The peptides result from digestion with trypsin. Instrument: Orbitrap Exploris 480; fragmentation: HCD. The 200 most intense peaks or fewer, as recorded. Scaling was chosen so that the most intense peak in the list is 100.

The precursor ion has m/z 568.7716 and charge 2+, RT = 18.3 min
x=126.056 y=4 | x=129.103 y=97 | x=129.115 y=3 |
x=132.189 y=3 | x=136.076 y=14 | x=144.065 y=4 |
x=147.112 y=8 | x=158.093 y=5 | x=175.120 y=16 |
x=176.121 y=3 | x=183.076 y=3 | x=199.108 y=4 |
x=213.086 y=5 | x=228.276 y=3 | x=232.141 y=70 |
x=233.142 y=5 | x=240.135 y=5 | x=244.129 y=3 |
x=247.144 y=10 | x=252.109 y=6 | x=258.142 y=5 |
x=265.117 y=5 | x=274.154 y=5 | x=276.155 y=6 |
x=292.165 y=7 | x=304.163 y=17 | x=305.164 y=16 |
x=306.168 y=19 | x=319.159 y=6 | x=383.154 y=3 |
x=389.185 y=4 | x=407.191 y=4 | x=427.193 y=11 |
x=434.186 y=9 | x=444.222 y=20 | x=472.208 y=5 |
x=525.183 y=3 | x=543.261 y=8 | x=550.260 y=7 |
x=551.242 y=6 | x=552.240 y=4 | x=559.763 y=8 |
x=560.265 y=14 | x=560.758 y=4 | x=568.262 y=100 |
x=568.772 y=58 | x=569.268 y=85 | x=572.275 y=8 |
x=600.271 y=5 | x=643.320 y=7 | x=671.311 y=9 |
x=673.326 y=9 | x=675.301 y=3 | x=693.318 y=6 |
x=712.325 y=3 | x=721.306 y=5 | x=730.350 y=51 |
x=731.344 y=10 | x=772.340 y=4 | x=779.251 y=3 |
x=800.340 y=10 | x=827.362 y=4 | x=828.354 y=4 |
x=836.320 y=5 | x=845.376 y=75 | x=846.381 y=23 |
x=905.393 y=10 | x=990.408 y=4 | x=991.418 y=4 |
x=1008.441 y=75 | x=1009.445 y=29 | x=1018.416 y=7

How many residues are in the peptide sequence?
The peptide has 10 residues.

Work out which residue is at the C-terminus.
R (arginine).

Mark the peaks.
imm. R 129.115; imm. Y 136.076; y1-NH3 158.093; y1 175.120; y1 13C 176.121; int PD 213.086; y2 232.141; y2 13C 233.142; b2-H2O 274.154; b2 292.165; b3-H2O 389.185; b3 407.191; y4-NH3 427.193; y4 444.222; prec-H2O++ 559.763; prec-NH3++ 560.265; prec++ 568.772; y5 572.275; y6 673.326; b6-H2O 675.301; b6 693.318; y7-H2O 712.325; y7 730.350; y8-H2O 827.362; y8-NH3 828.354; y8 845.376; y8 13C 846.381; b8 905.393; y9-H2O 990.408; y9-NH3 991.418; y9 1008.441; y9 13C 1009.445

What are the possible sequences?
KYDGTQPDGR
Probability: 0.99
Another precursor seems to contribute: GREEQAEADGTEDGDK, charge 3, m/z 569.58; its peaks: y1 147.112; y3 319.159; y4 434.186; b5 600.271; b6 671.311